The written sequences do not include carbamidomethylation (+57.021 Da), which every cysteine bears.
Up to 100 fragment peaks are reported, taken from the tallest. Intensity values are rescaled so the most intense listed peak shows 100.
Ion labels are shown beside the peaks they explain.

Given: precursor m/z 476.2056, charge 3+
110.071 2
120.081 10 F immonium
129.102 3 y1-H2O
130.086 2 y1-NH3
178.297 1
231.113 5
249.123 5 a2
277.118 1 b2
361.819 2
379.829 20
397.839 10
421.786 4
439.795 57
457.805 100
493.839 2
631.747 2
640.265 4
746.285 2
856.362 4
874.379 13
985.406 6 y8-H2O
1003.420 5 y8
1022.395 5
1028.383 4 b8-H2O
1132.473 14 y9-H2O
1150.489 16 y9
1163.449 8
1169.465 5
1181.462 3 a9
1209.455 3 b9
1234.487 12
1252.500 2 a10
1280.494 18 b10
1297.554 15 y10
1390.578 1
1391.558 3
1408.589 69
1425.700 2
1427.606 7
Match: EFFEIMPNYAK plus a calcium ion in place of two protons (+37.947 Da), site not determined (90%)
Organism: Homo sapiens; Observed mass: 1425.595 Da

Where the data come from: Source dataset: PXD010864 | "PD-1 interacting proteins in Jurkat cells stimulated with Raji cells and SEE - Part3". The analysed material came from Homo sapiens. Recorded for this sample: strain: Jurkat T cells with Raji B cells; material: cell lysate; extract: Strep-Tactin affinity purification of PD-1 complexes. Protein cleavage by trypsin. Mass spectrometer used: Orbitrap Fusion Lumos. Multiply charged fragments may be listed at their singly charged m/z, since the data were charge-deconvoluted.